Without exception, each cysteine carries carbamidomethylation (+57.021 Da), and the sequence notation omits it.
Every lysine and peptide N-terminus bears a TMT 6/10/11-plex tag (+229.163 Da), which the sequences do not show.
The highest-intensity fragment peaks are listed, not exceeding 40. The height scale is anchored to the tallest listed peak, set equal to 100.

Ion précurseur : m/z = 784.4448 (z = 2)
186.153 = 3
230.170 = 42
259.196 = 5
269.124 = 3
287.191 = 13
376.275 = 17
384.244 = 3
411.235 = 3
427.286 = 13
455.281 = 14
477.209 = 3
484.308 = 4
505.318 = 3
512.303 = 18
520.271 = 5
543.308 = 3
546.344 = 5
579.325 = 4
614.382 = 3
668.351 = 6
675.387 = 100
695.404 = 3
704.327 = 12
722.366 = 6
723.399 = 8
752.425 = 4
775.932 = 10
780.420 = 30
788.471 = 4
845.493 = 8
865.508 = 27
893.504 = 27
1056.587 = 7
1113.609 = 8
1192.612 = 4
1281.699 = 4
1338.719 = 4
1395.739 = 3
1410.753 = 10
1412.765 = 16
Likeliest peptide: GPAGPNGIP[+15.9949]GEK, more likely than not
Neutral mass: 1566.875 Da
Interpreted peaks: 376.275 = y1; 505.318 = y2; 675.387 = y4; 788.471 = y5; 845.493 = y6; 1056.587 = y8; 1113.609 = y9; 1281.699 = y11; 287.191 = b1; 384.244 = b2; 455.281 = b3; 512.303 = b4; 723.399 = b6; 780.420 = b7; 893.504 = b8; 1192.612 = b11; 259.196 = a1; 427.286 = a3; 484.308 = a4; 695.404 = a6; 752.425 = a7; 865.508 = a8; 775.932 = prec-NH3++; 269.124 = internal GPN; 230.170 = cleaved tag

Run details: The sample is from Mus musculus. Proteins were digested with trypsin. Measurements were performed with Orbitrap Fusion Lumos as the instrument.